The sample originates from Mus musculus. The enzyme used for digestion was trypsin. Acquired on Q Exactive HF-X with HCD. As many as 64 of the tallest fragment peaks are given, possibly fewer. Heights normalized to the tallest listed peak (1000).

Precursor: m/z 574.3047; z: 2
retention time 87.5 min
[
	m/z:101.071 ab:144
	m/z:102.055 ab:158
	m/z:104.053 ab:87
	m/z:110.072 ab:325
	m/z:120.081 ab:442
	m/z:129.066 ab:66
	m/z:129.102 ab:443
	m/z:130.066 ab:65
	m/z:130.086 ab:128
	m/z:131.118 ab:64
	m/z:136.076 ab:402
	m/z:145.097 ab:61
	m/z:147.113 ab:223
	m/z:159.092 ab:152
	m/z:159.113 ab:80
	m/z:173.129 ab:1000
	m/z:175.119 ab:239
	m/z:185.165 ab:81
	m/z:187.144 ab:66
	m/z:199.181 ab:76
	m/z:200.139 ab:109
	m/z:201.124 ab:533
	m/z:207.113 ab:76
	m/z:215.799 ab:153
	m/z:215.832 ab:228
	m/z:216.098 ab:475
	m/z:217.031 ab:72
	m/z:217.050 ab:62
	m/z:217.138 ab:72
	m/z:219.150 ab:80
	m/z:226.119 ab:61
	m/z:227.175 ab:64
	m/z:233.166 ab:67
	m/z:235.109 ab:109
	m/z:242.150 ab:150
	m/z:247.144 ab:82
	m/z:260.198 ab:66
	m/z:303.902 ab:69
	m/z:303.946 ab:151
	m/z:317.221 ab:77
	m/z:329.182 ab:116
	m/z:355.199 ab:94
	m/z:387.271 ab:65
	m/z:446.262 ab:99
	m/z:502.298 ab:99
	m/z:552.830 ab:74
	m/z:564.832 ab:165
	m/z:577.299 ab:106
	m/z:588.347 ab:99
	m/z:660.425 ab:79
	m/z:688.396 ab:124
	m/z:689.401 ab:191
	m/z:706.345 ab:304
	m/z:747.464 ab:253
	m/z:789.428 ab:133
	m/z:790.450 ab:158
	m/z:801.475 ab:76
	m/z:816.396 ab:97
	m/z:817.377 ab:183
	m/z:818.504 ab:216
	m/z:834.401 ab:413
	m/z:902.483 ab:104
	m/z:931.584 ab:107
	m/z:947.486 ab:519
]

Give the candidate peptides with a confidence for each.
SIIQEMEGLK - 0.99

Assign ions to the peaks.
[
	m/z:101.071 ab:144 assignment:imm. Q
	m/z:102.055 ab:158 assignment:imm. E
	m/z:104.053 ab:87 assignment:imm. M
	m/z:110.072 ab:325 assignment:unassigned
	m/z:120.081 ab:442 assignment:unassigned
	m/z:129.066 ab:66 assignment:unassigned
	m/z:129.102 ab:443 assignment:y1-H2O
	m/z:130.066 ab:65 assignment:unassigned
	m/z:130.086 ab:128 assignment:y1-NH3
	m/z:131.118 ab:64 assignment:unassigned
	m/z:136.076 ab:402 assignment:unassigned
	m/z:145.097 ab:61 assignment:unassigned
	m/z:147.113 ab:223 assignment:y1
	m/z:159.092 ab:152 assignment:unassigned
	m/z:159.113 ab:80 assignment:unassigned
	m/z:173.129 ab:1000 assignment:a2
	m/z:175.119 ab:239 assignment:unassigned
	m/z:185.165 ab:81 assignment:unassigned
	m/z:187.144 ab:66 assignment:unassigned
	m/z:199.181 ab:76 assignment:unassigned
	m/z:200.139 ab:109 assignment:unassigned
	m/z:201.124 ab:533 assignment:b2
	m/z:207.113 ab:76 assignment:unassigned
	m/z:215.799 ab:153 assignment:unassigned
	m/z:215.832 ab:228 assignment:unassigned
	m/z:216.098 ab:475 assignment:unassigned
	m/z:217.031 ab:72 assignment:unassigned
	m/z:217.050 ab:62 assignment:unassigned
	m/z:217.138 ab:72 assignment:unassigned
	m/z:219.150 ab:80 assignment:unassigned
	m/z:226.119 ab:61 assignment:unassigned
	m/z:227.175 ab:64 assignment:unassigned
	m/z:233.166 ab:67 assignment:unassigned
	m/z:235.109 ab:109 assignment:unassigned
	m/z:242.150 ab:150 assignment:unassigned
	m/z:247.144 ab:82 assignment:unassigned
	m/z:260.198 ab:66 assignment:y2
	m/z:303.902 ab:69 assignment:unassigned
	m/z:303.946 ab:151 assignment:unassigned
	m/z:317.221 ab:77 assignment:y3
	m/z:329.182 ab:116 assignment:unassigned
	m/z:355.199 ab:94 assignment:unassigned
	m/z:387.271 ab:65 assignment:unassigned
	m/z:446.262 ab:99 assignment:y4
	m/z:502.298 ab:99 assignment:unassigned
	m/z:552.830 ab:74 assignment:unassigned
	m/z:564.832 ab:165 assignment:unassigned
	m/z:577.299 ab:106 assignment:y5
	m/z:588.347 ab:99 assignment:unassigned
	m/z:660.425 ab:79 assignment:unassigned
	m/z:688.396 ab:124 assignment:unassigned
	m/z:689.401 ab:191 assignment:unassigned
	m/z:706.345 ab:304 assignment:y6
	m/z:747.464 ab:253 assignment:unassigned
	m/z:789.428 ab:133 assignment:unassigned
	m/z:790.450 ab:158 assignment:unassigned
	m/z:801.475 ab:76 assignment:unassigned
	m/z:816.396 ab:97 assignment:y7-H2O
	m/z:817.377 ab:183 assignment:y7-NH3
	m/z:818.504 ab:216 assignment:unassigned
	m/z:834.401 ab:413 assignment:y7
	m/z:902.483 ab:104 assignment:unassigned
	m/z:931.584 ab:107 assignment:unassigned
	m/z:947.486 ab:519 assignment:y8
]

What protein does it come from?
Coiled-coil domain-containing protein 68 (Ccdc68, Q8BVC4), residues 257 to 266.

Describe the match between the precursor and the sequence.
Referenced to the computed m/z of 574.3050, the error is -0.5 ppm.